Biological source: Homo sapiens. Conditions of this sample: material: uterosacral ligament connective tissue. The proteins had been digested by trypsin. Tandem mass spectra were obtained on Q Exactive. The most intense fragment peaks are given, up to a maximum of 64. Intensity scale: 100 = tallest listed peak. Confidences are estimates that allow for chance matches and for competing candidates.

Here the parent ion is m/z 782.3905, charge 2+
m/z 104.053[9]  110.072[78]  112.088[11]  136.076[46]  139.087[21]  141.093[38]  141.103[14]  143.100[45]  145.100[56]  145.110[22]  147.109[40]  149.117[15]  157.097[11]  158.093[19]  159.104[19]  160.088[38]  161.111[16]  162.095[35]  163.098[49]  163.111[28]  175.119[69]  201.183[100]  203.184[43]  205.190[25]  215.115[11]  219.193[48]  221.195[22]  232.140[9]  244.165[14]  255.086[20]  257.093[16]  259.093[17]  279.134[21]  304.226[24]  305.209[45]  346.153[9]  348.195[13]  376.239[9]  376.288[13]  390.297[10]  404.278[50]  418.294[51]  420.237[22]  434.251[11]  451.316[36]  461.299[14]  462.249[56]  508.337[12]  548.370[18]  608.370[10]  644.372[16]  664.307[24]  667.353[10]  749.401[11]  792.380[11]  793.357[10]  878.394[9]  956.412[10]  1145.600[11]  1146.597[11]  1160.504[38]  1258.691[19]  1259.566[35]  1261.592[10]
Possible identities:
#1 (itraq8)-VGFYESDVMGR	99%
PTMs: an iTRAQ 8-plex tag on the N-terminus
Molecular formula: C62[13C]7H106N17[15N]O21S
Matched intensity: 25%
Protein's organism: Homo sapiens
Observed mass: 1562.766 Da
Fragment ions: imm M at 104.053, imm R-NH3 at 112.088, imm Y at 136.076, y_1-NH3 at 158.093, y_1 at 175.119, y_2-NH3 at 215.115, y_2 at 232.140, y_3-NH3 at 346.153, a_1 at 376.288, b_1 at 404.278, b_2 at 461.299, y_4 at 462.249, b_3 at 608.370, y_6 at 664.307, y_7 at 793.357, y_8 at 956.412, y_10 at 1160.504